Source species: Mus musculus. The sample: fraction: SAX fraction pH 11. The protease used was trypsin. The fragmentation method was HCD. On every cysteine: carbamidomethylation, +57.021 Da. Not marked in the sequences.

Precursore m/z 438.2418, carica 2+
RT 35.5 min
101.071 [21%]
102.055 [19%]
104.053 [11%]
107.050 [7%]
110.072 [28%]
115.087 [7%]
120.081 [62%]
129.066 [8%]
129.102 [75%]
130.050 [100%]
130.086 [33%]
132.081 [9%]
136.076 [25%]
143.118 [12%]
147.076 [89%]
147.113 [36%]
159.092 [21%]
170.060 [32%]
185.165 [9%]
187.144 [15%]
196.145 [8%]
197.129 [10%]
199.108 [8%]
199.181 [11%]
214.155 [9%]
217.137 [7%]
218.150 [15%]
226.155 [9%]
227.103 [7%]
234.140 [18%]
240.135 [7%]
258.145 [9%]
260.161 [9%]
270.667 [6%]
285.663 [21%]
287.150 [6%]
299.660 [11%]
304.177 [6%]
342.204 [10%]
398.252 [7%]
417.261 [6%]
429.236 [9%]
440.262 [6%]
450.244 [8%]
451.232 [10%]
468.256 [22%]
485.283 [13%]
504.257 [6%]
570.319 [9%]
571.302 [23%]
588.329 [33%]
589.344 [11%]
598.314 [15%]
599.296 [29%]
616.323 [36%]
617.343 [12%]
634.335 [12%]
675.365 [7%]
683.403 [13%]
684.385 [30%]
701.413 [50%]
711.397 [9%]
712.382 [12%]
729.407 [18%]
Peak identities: 101.071 is a_1, 104.053 is M immonium, 129.066 is y_1-H2O, 130.050 is y_1-NH3, 147.076 is y_1, 214.155 is a_2, 234.140 is b_4-H2O++, 260.161 is y_2, 299.660 is b_5-H2O++, 398.252 is b_3, 429.236 is p-H2O++, 468.256 is b_4-NH3, 485.283 is b_4, 588.329 is a_5, 598.314 is b_5-H2O, 599.296 is b_5-NH3, 616.323 is b_5, 634.335 is y_5, 701.413 is a_6, 711.397 is b_6-H2O, 712.382 is b_6-NH3, 729.407 is b_6
Top candidate: QIRSMLQ (prob. 0.98)
Calculated mass: 874.4695 Da
Explained intensity: 45%
Backbone bonds with an ion: 5 of 6
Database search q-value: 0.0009
Protein: CYFIP-related Rac1 interactor B (Cyrib, Q921M7)
Location: 318-324
Protein's organism: Mus musculus
Precursor neutral mass: 874.469 Da
Order taken from the database: Q1-I2